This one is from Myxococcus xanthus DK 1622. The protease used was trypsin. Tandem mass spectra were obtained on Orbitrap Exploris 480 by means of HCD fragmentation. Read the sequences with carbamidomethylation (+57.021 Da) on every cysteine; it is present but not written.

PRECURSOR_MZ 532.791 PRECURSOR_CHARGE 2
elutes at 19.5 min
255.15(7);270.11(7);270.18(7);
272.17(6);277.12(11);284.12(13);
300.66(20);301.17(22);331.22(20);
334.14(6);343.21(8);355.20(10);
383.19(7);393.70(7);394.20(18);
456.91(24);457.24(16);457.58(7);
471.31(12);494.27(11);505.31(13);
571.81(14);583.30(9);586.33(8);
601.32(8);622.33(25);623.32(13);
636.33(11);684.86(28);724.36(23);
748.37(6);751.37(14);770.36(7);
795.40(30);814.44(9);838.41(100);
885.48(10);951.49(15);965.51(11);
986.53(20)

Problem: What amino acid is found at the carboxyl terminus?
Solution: It is arginine (R).

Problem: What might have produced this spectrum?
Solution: VGIATEVYGR
Reliability: 99%

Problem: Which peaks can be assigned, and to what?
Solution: y_4 (494.27); y_5 (623.32); y_6 (724.36); y_7 (795.40); y_9 (965.51); b_3 (270.18)

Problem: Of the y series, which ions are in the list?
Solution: y4, y5, y6, y7 and y9.